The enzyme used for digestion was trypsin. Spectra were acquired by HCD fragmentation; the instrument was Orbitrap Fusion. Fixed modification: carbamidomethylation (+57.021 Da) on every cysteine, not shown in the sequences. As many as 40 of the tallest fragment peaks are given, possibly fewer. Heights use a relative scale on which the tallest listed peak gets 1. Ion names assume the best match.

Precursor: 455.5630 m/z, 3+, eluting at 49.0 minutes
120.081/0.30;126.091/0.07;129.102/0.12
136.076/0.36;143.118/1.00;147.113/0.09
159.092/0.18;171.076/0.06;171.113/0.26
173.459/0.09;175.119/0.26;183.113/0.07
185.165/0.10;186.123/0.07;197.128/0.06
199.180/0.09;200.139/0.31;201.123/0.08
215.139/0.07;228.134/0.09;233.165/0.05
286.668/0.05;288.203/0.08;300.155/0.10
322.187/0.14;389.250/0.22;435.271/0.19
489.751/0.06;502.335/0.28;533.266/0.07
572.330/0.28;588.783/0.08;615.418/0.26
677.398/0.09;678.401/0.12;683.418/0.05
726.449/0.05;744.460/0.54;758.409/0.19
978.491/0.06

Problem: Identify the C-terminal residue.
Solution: R = arginine.

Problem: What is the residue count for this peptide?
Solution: 11 residues.

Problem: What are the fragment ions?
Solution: 175.119 = y1 +R, 322.187 = y2 +F, 435.271 = y3 +L, 572.330 = y4 +H, 286.668 = y4^2+, 758.409 = y5 +W, 978.491 = y7 +GY, 489.751 = y7^2+, 533.266 = y8^2+ +S, 171.113 = b2 +AV, 300.155 = b3 +E, 588.783 = y9-H2O^2+, 143.118 = a2, 120.081 = F immonium, 136.076 = Y immonium, 159.092 = W immonium

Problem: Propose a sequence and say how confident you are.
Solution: AVESGYWHLFR
Match probability: 0.99

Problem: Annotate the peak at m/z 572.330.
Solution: At m/z 572.330 the ion is y4, which denotes the last 4 residues (HLFR), charge 1+.

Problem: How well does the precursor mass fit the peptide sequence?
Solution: Calc. m/z 455.5630, error -0.1 ppm.

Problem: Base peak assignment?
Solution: The annotation at m/z 143.118 is a2, which stands for the first 2 residues (AV), charge 1+, minus CO.

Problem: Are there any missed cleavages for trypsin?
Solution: It has none.